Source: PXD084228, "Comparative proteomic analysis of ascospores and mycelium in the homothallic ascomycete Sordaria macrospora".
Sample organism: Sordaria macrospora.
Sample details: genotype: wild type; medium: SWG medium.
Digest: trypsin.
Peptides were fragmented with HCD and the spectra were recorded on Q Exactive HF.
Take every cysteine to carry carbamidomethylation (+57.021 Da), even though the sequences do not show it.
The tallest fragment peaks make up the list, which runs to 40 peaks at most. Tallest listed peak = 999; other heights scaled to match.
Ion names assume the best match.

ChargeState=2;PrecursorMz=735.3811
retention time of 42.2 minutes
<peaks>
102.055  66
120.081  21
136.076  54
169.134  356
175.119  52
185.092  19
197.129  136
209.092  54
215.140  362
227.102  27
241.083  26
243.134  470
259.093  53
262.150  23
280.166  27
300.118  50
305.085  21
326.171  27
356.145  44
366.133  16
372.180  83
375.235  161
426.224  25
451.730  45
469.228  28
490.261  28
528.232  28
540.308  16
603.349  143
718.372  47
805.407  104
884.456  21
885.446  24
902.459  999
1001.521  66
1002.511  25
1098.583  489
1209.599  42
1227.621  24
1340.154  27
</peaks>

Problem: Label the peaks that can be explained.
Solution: y1 +R = 175.119, y2 +S = 262.150, y3 +I = 375.235, y4 +D = 490.261, y5 +I = 603.349, y6 +D = 718.372, y7 +S = 805.407, y8 +P = 902.459, y8²⁺ = 451.730, y9 +V = 1001.521, y10 +P = 1098.583, y11 +E = 1227.621, b2 +LE = 243.134, b3 +E = 372.180, b4 +P = 469.228, y8-H2O = 884.456, y11-H2O = 1209.599, a2 = 215.140, PV-CO internal = 169.134, PS internal = 185.092, PV internal = 197.129, EP-H2O internal = 209.092, EP internal = 227.102, EE-H2O internal = 241.083, EE internal = 259.093, PSD internal = 300.118, EPV internal = 326.171, EEP internal = 356.145, PSDID internal = 528.232, imm(E) = 102.055

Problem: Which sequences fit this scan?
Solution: LEEPVPSDIDISR - very high

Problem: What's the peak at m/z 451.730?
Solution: At m/z 451.730 the ion is y8²⁺, which denotes the last 8 residues (PSDIDISR), charge 2+.

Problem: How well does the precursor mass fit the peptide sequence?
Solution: The expected m/z is 735.3777, making the error +4.6 ppm.